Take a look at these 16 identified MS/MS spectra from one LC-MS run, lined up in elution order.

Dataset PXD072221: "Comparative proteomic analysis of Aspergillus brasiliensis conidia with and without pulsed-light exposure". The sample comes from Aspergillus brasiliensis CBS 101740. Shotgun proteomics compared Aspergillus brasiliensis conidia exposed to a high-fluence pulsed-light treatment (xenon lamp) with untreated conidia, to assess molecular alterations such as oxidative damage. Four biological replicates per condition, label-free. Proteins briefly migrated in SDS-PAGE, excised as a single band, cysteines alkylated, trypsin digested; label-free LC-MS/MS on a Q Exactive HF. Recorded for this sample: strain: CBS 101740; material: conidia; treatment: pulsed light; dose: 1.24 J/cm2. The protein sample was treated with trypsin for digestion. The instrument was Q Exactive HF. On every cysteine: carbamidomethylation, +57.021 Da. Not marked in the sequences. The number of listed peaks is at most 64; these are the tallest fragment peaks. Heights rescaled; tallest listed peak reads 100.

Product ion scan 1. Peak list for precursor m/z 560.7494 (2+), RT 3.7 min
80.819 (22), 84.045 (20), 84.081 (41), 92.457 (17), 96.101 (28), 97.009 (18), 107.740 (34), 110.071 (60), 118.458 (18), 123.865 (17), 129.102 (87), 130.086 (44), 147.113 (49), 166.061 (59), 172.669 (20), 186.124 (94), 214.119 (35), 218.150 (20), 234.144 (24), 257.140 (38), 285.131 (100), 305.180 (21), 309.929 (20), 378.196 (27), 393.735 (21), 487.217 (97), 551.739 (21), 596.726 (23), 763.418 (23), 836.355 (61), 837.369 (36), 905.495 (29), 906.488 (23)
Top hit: FHAEEEGSSK
How sure: high
Could also be: none close
Theoretical neutral mass: 1119.4833 Da | Backbone bonds with an ion: 5 of 9 | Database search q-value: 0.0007 | Species: Aspergillus brasiliensis | Observed mass: 1119.484 Da
Marked peaks: [(84.045, "imm(E-18)"), (84.081, "imm(K-17)"), (110.071, "imm(H)"), (129.102, "y1-18"), (130.086, "y1-17"), (147.113, "y1"), (234.144, "y2"), (257.140, "a2"), (285.131, "b2"), (378.196, "y4"), (487.217, "y9(2+)"), (551.739, "precursor-18(2+)"), (836.355, "y8")]

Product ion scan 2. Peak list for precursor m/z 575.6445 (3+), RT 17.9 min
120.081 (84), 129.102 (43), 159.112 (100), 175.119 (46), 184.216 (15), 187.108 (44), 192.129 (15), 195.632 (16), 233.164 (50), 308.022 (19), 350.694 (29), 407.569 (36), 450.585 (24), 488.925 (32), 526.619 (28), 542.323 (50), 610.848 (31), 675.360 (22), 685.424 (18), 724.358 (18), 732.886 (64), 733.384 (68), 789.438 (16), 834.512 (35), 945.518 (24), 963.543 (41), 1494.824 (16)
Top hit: FLDEHGVKVPQGSRR
How sure: high
Could also be: none close
Theoretical neutral mass: 1723.9118 Da | Backbone bonds with an ion: 7 of 14 | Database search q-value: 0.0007 | Species: Aspergillus brasiliensis | Observed mass: 1723.912 Da
Marked peaks: [(120.081, "imm(F)"), (175.119, "y1"), (233.164, "a2"), (350.694, "y6(2+)"), (450.585, "y12(3+)"), (488.925, "y13(3+)"), (526.619, "y14(3+)"), (542.323, "y10(2+)"), (610.848, "y11(2+)"), (675.360, "y12(2+)"), (732.886, "y13(2+)"), (733.384, "y13(2+) M+1"), (789.438, "y14(2+)")]

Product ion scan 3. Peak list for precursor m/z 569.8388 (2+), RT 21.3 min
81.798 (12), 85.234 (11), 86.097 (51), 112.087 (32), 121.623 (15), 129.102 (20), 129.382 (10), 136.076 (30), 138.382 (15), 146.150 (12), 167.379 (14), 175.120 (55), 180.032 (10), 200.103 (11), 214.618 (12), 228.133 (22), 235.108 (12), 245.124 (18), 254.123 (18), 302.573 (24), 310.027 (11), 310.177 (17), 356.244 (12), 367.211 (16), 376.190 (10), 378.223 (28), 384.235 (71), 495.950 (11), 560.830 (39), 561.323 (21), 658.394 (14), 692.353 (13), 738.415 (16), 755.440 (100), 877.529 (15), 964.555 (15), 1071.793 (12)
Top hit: INRPPVSLSR
How sure: high
Could also be: none close
Theoretical neutral mass: 1137.6618 Da | Backbone bonds with an ion: 5 of 9 | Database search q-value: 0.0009 | Species: Aspergillus brasiliensis | Observed mass: 1137.663 Da
Marked peaks: [(86.097, "imm(L/I)"), (112.087, "imm(R-17)"), (175.120, "y1"), (228.133, "b2"), (245.124, "y2-17"), (356.244, "a3"), (367.211, "b3-17"), (378.223, "y7(2+)"), (384.235, "b3"), (560.830, "precursor-18(2+)"), (561.323, "precursor-17(2+)"), (658.394, "y6"), (738.415, "y7-17"), (755.440, "y7"), (877.529, "b8"), (964.555, "b9")]

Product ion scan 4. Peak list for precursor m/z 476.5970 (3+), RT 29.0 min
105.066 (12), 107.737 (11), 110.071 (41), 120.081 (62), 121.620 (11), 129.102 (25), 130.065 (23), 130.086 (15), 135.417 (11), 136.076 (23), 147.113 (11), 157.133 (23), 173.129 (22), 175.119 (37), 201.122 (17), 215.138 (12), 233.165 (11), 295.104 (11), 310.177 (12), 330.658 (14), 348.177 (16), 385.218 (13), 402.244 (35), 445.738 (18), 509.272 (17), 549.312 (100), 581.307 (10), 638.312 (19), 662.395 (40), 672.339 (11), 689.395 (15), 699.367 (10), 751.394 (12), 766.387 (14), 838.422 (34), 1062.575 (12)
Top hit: TKHVNDALFNLR
How sure: fairly high
Could also be: none close
Theoretical neutral mass: 1426.7681 Da | Backbone bonds with an ion: 5 of 11 | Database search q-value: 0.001 | Species: Aspergillus brasiliensis | Observed mass: 1426.769 Da
Marked peaks: [(110.071, "imm(H)"), (120.081, "imm(F)"), (175.119, "y1"), (348.177, "b6(2+)"), (385.218, "y3-17"), (402.244, "y3"), (549.312, "y4"), (662.395, "y5"), (766.387, "b7")]

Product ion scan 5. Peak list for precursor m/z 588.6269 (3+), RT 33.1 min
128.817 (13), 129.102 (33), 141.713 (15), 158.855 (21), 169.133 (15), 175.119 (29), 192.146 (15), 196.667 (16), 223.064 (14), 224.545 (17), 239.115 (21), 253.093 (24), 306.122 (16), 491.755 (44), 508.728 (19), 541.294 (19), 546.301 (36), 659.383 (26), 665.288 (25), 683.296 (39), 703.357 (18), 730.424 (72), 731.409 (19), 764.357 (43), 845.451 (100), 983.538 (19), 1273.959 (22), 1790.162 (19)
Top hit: HTESIDVHDALGSNIR
How sure: high
Could also be: none close
Theoretical neutral mass: 1762.8598 Da | Backbone bonds with an ion: 8 of 15 | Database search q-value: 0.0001 | Species: Aspergillus brasiliensis | Observed mass: 1762.859 Da
Marked peaks: [(175.119, "y1"), (239.115, "b2"), (253.093, "HD internal"), (491.755, "y9(2+)"), (508.728, "b9-18(2+)"), (541.294, "y10(2+)"), (546.301, "y5"), (659.383, "y6"), (665.288, "b6-18"), (683.296, "b6"), (730.424, "y7"), (764.357, "b7-18"), (845.451, "y8")]

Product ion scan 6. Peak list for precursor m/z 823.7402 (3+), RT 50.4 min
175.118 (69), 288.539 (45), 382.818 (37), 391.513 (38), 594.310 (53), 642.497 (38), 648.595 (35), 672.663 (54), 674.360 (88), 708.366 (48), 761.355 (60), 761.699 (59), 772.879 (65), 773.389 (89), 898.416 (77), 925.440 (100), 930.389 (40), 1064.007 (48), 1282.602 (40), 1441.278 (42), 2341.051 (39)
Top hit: VAPADREADELDRDLEPSFPAR
How sure: fairly high
Could also be: none close
Theoretical neutral mass: 2468.1932 Da | Backbone bonds with an ion: 6 of 21 | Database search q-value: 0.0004 | Species: Aspergillus brasiliensis | Observed mass: 2468.199 Da
Marked peaks: [(175.118, "y1"), (594.310, "y10(2+)"), (674.360, "y6"), (708.366, "y12(2+)"), (772.879, "y13(2+)"), (898.416, "b16(2+)"), (925.440, "b9"), (1064.007, "b19(2+)"), (1282.602, "b12")]

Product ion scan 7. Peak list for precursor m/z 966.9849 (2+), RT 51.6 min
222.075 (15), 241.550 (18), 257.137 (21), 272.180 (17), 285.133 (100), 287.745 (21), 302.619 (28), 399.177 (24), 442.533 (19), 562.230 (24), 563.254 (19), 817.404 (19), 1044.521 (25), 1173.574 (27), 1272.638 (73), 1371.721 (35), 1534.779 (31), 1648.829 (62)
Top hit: FHNYVVENLATINEGGR
How sure: fairly high
Could also be: none close
Theoretical neutral mass: 1931.9490 Da | Backbone bonds with an ion: 6 of 16 | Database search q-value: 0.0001 | Species: Aspergillus brasiliensis | Observed mass: 1931.955 Da
Marked peaks: [(257.137, "a2"), (285.133, "b2"), (399.177, "b3"), (562.230, "b4"), (817.404, "y8"), (1173.574, "y11"), (1272.638, "y12"), (1371.721, "y13"), (1534.779, "y14"), (1648.829, "y15")]

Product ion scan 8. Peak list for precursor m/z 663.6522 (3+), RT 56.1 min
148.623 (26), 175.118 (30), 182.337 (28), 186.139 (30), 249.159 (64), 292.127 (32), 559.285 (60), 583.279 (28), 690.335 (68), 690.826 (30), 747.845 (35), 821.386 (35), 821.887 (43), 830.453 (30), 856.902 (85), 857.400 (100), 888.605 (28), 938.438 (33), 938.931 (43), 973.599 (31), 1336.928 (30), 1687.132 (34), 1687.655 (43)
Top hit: IYAFDFDAETGNISNRR
How sure: fairly high
Could also be: none close
Theoretical neutral mass: 1987.9388 Da | Backbone bonds with an ion: 7 of 16 | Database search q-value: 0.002 | Species: Aspergillus brasiliensis | Observed mass: 1987.935 Da
Marked peaks: [(175.118, "y1"), (249.159, "a2"), (559.285, "y10(2+)"), (690.335, "y12(2+)"), (747.845, "y13(2+)"), (821.386, "y14(2+)"), (821.887, "y14(2+) M+1"), (856.902, "y15(2+)"), (857.400, "y15(2+) M+1"), (938.438, "y16(2+)")]

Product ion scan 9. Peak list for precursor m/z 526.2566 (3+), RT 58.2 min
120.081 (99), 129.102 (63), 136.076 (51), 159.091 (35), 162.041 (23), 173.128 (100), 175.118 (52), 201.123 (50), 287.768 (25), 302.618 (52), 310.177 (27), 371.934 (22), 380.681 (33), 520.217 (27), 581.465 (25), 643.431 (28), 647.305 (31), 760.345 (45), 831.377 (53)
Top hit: ISIAM[Oxidation]DVASSEFYK
How sure: fairly high
Could also be: none close
Theoretical neutral mass: 1575.7491 Da | Backbone bonds with an ion: 5 of 13 | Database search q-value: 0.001 | Species: Aspergillus brasiliensis | Observed mass: 1575.748 Da
Marked peaks: [(120.081, "imm(F)"), (129.102, "y1-18"), (136.076, "imm(Y)"), (173.128, "a2"), (201.123, "b2"), (310.177, "y2"), (380.681, "y6(2+)"), (647.305, "b6"), (760.345, "y6"), (831.377, "y7")]

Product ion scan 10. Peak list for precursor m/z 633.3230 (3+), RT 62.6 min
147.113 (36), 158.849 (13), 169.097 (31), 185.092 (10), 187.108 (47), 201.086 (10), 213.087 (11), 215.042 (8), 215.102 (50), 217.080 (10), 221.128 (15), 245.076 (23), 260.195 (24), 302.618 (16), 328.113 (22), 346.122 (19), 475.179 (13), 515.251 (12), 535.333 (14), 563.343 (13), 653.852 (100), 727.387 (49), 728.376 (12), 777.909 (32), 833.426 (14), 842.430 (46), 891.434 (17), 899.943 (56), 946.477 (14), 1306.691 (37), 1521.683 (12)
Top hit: VDETFPFIRDDTTTLK
How sure: high
Could also be: none close
Theoretical neutral mass: 1896.9469 Da | Backbone bonds with an ion: 8 of 15 | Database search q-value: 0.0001 | Species: Aspergillus brasiliensis | Observed mass: 1896.947 Da
Marked peaks: [(147.113, "y1"), (187.108, "a2"), (215.102, "b2"), (217.080, "DT internal"), (245.076, "DE internal"), (260.195, "y2"), (328.113, "DET-18 internal"), (346.122, "DET internal"), (563.343, "y5"), (653.852, "y11(2+)"), (727.387, "y12(2+)"), (777.909, "y13(2+)"), (833.426, "y14-18(2+)"), (842.430, "y14(2+)"), (891.434, "y15-17(2+)"), (899.943, "y15(2+)"), (1306.691, "y11")]

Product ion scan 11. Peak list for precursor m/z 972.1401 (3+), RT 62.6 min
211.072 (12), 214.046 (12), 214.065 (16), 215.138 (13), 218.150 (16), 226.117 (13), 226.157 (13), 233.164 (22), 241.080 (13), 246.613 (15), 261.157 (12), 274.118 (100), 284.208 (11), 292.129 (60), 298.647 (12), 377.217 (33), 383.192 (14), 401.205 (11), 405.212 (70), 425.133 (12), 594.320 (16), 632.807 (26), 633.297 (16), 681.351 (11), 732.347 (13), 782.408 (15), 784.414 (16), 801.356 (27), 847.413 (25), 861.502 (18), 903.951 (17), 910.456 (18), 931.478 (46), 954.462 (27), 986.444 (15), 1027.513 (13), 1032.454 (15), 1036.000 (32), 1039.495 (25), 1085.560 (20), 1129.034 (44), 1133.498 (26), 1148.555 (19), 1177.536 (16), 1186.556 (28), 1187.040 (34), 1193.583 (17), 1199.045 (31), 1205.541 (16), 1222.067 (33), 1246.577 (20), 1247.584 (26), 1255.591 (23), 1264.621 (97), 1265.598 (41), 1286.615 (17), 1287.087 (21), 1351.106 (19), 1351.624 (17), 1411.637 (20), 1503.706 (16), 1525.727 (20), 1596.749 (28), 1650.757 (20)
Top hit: GSFIITSSMSGHIANFPQEQTSYNVAK
How sure: high
Could also be: none close
Theoretical neutral mass: 2913.3967 Da | Backbone bonds with an ion: 15 of 26 | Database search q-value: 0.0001 | Species: Aspergillus brasiliensis | Observed mass: 2913.398 Da
Marked peaks: [(215.138, "IT internal"), (218.150, "y2"), (226.117, "PQ internal"), (233.164, "FI-28 internal"), (261.157, "FI internal"), (274.118, "b3-18"), (292.129, "b3"), (377.217, "a4"), (383.192, "y7-17(2+)"), (405.212, "b4"), (594.320, "y5"), (632.807, "y11(2+)"), (681.351, "y6"), (782.408, "y7"), (910.456, "y8"), (1039.495, "y9"), (1148.555, "y21(2+)"), (1199.045, "y22(2+)"), (1205.541, "b12"), (1246.577, "y23-18(2+)"), (1247.584, "y11-17"), (1255.591, "y23(2+)"), (1264.621, "y11"), (1503.706, "b15"), (1525.727, "y13"), (1596.749, "y14"), (1650.757, "b16")]

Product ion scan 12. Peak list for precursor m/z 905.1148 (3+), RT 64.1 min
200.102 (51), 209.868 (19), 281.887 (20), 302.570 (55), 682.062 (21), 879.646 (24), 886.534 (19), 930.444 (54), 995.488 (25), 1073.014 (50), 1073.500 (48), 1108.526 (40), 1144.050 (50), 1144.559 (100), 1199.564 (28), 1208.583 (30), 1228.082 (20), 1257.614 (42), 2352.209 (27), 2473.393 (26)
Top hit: AQVQAAGLDGEVVYLDRGEEYQFR
How sure: fairly high
Could also be: none close
Theoretical neutral mass: 2712.3144 Da | Backbone bonds with an ion: 5 of 23 | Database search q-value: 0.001 | Species: Aspergillus brasiliensis | Observed mass: 2712.323 Da
Marked peaks: [(200.102, "b2"), (930.444, "y15(2+)"), (1073.014, "y18(2+)"), (1108.526, "y19(2+)"), (1144.050, "y20(2+)"), (1144.559, "y20(2+) M+1"), (1257.614, "y22(2+)")]

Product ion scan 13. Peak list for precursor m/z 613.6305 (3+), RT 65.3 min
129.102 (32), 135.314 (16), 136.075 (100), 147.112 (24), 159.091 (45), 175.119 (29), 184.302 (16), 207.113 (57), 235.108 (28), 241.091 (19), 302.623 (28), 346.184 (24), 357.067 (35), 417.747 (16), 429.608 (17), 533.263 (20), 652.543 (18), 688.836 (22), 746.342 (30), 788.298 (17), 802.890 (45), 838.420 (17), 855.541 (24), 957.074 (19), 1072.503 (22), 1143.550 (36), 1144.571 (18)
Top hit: YALDVIRECADAWEK
How sure: fairly high
Could also be: none close
Theoretical neutral mass: 1837.8669 Da | Backbone bonds with an ion: 6 of 14 | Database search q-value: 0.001 | Species: Aspergillus brasiliensis | Observed mass: 1837.870 Da
Marked peaks: [(129.102, "y1-18"), (136.075, "imm(Y)"), (147.112, "y1"), (159.091, "imm(W)"), (207.113, "a2"), (235.108, "b2"), (533.263, "y4"), (688.836, "y11(2+)"), (746.342, "y12(2+)"), (802.890, "y13(2+)"), (838.420, "y14(2+)")]

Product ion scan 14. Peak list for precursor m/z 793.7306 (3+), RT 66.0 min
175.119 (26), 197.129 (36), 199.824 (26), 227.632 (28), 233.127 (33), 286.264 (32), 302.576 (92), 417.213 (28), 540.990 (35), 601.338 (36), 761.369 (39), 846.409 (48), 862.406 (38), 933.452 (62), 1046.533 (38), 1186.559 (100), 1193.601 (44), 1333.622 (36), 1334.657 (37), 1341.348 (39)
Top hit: TATNEREIEAAFIATCIANGAR
How sure: fairly high
Could also be: none close
Theoretical neutral mass: 2378.1649 Da | Backbone bonds with an ion: 8 of 21 | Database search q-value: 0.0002 | Species: Aspergillus brasiliensis | Observed mass: 2378.170 Da
Marked peaks: [(175.119, "y1"), (417.213, "y4"), (601.338, "y6"), (761.369, "y7"), (862.406, "y8"), (933.452, "y9"), (1046.533, "y10"), (1186.559, "b11"), (1193.601, "y11"), (1333.622, "b12")]

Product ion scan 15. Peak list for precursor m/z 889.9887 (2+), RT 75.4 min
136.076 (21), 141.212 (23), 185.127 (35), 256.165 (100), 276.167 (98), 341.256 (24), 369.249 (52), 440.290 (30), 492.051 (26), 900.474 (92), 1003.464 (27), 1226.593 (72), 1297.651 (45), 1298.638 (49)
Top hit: LAALIAYYPTTIPDTR
How sure: fairly high
Could also be: none close
Theoretical neutral mass: 1777.9614 Da | Backbone bonds with an ion: 7 of 15 | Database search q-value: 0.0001 | Species: Aspergillus brasiliensis | Observed mass: 1777.963 Da
Marked peaks: [(136.076, "imm(Y)"), (185.127, "b2"), (256.165, "b3"), (276.167, "y2"), (341.256, "a4"), (369.249, "b4"), (900.474, "y8"), (1226.593, "y10"), (1297.651, "y11")]

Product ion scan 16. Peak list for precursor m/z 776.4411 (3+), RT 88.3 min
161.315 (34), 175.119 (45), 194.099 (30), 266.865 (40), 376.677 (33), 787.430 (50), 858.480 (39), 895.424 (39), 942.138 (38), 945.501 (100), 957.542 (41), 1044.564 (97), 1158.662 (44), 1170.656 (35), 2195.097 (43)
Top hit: KVNNFIAAVNVLVENIVSIDR
How sure: fairly high
Could also be: none close
Theoretical neutral mass: 2326.3009 Da | Backbone bonds with an ion: 6 of 20 | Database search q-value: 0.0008 | Species: Aspergillus brasiliensis | Observed mass: 2326.301 Da
Marked peaks: [(175.119, "y1"), (858.480, "b8"), (945.501, "y8"), (957.542, "b9"), (1044.564, "y9"), (1170.656, "b11")]